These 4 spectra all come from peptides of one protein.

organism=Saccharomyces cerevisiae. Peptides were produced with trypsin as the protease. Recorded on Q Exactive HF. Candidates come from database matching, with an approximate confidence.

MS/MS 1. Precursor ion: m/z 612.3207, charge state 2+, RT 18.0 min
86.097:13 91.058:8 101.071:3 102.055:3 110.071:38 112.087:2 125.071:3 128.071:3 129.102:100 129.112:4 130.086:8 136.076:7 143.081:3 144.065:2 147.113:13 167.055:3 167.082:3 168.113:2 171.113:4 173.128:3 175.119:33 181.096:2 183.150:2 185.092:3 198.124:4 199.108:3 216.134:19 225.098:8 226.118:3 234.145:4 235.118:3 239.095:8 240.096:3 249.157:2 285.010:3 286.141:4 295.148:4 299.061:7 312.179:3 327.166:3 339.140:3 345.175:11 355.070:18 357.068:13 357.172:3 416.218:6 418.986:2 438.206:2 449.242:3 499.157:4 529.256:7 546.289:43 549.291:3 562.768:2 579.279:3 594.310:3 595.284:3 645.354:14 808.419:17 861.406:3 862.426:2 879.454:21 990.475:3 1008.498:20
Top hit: SKEAYVPHHR
Reliability: 0.90
Alternative assignments: n/a
Ions assigned:
86.097 13 ?
91.058 8 ?
101.071 3 ?
102.055 3 E immonium
110.071 38 H immonium
112.087 2 R-NH3 immonium
125.071 3 ?
128.071 3 ?
129.102 100 ?
129.112 4 R immonium
130.086 8 ?
136.076 7 Y immonium
143.081 3 ?
144.065 2 ?
147.113 13 ?
167.055 3 ?
167.082 3 ?
168.113 2 ?
171.113 4 ?
173.128 3 ?
175.119 33 y1
181.096 2 ?
183.150 2 ?
185.092 3 ?
198.124 4 b2-H2O
199.108 3 b2-NH3
216.134 19 b2
225.098 8 ?
226.118 3 ?
234.145 4 ?
235.118 3 int PH
239.095 8 ?
240.096 3 ?
249.157 2 ?
285.010 3 ?
286.141 4 ?
295.148 4 y2-NH3
299.061 7 ?
312.179 3 y2
327.166 3 b3-H2O
339.140 3 ?
345.175 11 b3
355.070 18 ?
357.068 13 ?
357.172 3 ?
416.218 6 b4
418.986 2 ?
438.206 2 ?
449.242 3 y3
499.157 4 ?
529.256 7 y4-NH3
546.289 43 y4
549.291 3 ?
562.768 2 ?
579.279 3 b5
594.310 3 ?
595.284 3 ?
645.354 14 y5
808.419 17 y6
861.406 3 ?
862.426 2 y7-NH3
879.454 21 y7
990.475 3 y8-H2O
1008.498 20 y8

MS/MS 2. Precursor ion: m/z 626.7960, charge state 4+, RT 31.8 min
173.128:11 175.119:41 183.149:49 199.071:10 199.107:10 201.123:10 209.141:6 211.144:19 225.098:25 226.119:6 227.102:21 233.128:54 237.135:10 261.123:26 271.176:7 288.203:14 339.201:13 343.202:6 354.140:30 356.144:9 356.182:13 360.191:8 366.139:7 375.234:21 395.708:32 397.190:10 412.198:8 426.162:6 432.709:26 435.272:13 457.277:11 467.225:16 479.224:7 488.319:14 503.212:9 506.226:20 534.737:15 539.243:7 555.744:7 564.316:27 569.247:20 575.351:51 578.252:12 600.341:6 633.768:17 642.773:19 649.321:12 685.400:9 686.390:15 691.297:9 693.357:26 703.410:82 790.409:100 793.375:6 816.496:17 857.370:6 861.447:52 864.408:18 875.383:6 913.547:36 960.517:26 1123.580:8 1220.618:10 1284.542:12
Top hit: HVHFQSGAM(+15.99)GSEPYVAPEEFIR
Reliability: 0.99
Alternative assignments: n/a
Ions assigned:
173.128 11 ?
175.119 41 y1
183.149 49 ?
199.071 10 ?
199.107 10 int EP-CO
201.123 10 ?
209.141 6 a2
211.144 19 ?
225.098 25 ?
226.119 6 ?
227.102 21 int EP
233.128 54 int PY-CO
237.135 10 b2
261.123 26 int PY
271.176 7 y2-NH3
288.203 14 y2
339.201 13 ?
343.202 6 ?
354.140 30 ?
356.144 9 int PEE
356.182 13 b3-H2O
360.191 8 int PYV
366.139 7 ?
375.234 21 ?
395.708 32 y6²⁺
397.190 10 b7²⁺
412.198 8 ?
426.162 6 ?
432.709 26 b8²⁺
435.272 13 y3
457.277 11 ?
467.225 16 ?
479.224 7 ?
488.319 14 ?
503.212 9 int PEEF
506.226 20 b9²⁺
534.737 15 b10²⁺
539.243 7 ?
555.744 7 ?
564.316 27 y4
569.247 20 b11-H2O²⁺
575.351 51 ?
578.252 12 b11²⁺
600.341 6 ?
633.768 17 b12-H2O²⁺
642.773 19 b12²⁺
649.321 12 b5
685.400 9 ?
686.390 15 ?
691.297 9 b13²⁺
693.357 26 y5
703.410 82 ?
790.409 100 y6
793.375 6 b7
816.496 17 ?
857.370 6 ?
861.447 52 y7
864.408 18 b8
875.383 6 ?
913.547 36 ?
960.517 26 y8
1123.580 8 y9
1220.618 10 ?
1284.542 12 b12

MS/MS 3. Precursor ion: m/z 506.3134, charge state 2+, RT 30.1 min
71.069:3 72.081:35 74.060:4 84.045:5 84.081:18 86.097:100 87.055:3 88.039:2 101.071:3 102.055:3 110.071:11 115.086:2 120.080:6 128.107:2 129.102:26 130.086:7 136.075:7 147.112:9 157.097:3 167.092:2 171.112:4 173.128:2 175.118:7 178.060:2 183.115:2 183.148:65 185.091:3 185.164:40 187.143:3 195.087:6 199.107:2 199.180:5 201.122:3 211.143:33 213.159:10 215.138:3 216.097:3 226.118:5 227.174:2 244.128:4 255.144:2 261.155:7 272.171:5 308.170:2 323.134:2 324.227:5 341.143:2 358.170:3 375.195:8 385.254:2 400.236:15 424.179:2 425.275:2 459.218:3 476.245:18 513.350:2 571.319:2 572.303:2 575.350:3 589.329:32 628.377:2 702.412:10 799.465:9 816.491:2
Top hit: VLPIITNNK
Reliability: 0.99
Alternative assignments: n/a
Ions assigned:
71.069 3 ?
72.081 35 V immonium
74.060 4 T immonium
84.045 5 ?
84.081 18 K-NH3 immonium
86.097 100 L/I immonium
87.055 3 N immonium
88.039 2 ?
101.071 3 ?
102.055 3 ?
110.071 11 ?
115.086 2 ?
120.080 6 ?
128.107 2 ?
129.102 26 y1-H2O
130.086 7 y1-NH3
136.075 7 ?
147.112 9 y1
157.097 3 ?
167.092 2 ?
171.112 4 ?
173.128 2 ?
175.118 7 ?
178.060 2 ?
183.115 2 ?
183.148 65 int LP-CO
185.091 3 ?
185.164 40 a2
187.143 3 int IT-CO
195.087 6 ?
199.107 2 ?
199.180 5 int II-CO
201.122 3 ?
211.143 33 int LP
213.159 10 b2
215.138 3 int IT
216.097 3 int TN
226.118 5 ?
227.174 2 int II
244.128 4 y2-NH3
255.144 2 ?
261.155 7 y2
272.171 5 ?
308.170 2 ?
323.134 2 ?
324.227 5 int LPI
341.143 2 ?
358.170 3 y3-NH3
375.195 8 y3
385.254 2 ?
400.236 15 y7²⁺
424.179 2 ?
425.275 2 int PIIT
459.218 3 y4-NH3
476.245 18 y4
513.350 2 ?
571.319 2 y5-H2O
572.303 2 y5-NH3
575.350 3 ?
589.329 32 y5
628.377 2 ?
702.412 10 y6
799.465 9 y7
816.491 2 ?

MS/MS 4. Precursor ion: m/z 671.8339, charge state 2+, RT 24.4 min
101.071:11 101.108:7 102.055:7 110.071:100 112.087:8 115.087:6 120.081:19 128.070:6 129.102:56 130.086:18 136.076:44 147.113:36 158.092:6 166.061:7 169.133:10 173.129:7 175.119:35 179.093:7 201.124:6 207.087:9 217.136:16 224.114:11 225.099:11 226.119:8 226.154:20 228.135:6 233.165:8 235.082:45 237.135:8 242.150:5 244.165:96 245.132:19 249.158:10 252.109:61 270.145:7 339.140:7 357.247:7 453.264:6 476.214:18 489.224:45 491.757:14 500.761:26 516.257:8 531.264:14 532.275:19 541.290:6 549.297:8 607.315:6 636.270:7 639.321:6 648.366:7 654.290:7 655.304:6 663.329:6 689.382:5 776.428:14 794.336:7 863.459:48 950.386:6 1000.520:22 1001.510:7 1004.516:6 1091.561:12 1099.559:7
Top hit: NHSDSISASSLPK
Reliability: 0.99
Alternative assignments: n/a
Ions assigned:
101.071 11 ?
101.108 7 K immonium
102.055 7 ?
110.071 100 H immonium
112.087 8 ?
115.087 6 ?
120.081 19 ?
128.070 6 ?
129.102 56 y1-H2O
130.086 18 y1-NH3
136.076 44 ?
147.113 36 y1
158.092 6 ?
166.061 7 ?
169.133 10 ?
173.129 7 ?
175.119 35 ?
179.093 7 ?
201.124 6 ?
207.087 9 ?
217.136 16 ?
224.114 11 a2
225.099 11 ?
226.119 8 ?
226.154 20 y2-H2O
228.135 6 ?
233.165 8 ?
235.082 45 b2-NH3
237.135 8 ?
242.150 5 ?
244.165 96 y2
245.132 19 ?
249.158 10 ?
252.109 61 b2
270.145 7 ?
339.140 7 b3
357.247 7 y3
453.264 6 ?
476.214 18 ?
489.224 45 ?
491.757 14 ?
500.761 26 ?
516.257 8 ?
531.264 14 ?
532.275 19 ?
541.290 6 ?
549.297 8 ?
607.315 6 ?
636.270 7 b6-H2O
639.321 6 ?
648.366 7 ?
654.290 7 b6
655.304 6 ?
663.329 6 ?
689.382 5 y7
776.428 14 ?
794.336 7 b8-H2O
863.459 48 ?
950.386 6 ?
1000.520 22 ?
1001.510 7 ?
1004.516 6 y10
1091.561 12 y11
1099.559 7 ?

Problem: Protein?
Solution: Serine/threonine-protein kinase HAL5 (HAL5, P38970).

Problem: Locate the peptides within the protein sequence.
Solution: SKEAYVPHHR (146-155), NHSDSISASSLPK (271-283), VLPIITNNK (312-320), HVHFQSGAMGSEPYVAPEEFIR (720-741).

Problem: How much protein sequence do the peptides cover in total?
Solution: The peptides cover 54 of the 855 residues, i.e. 6%.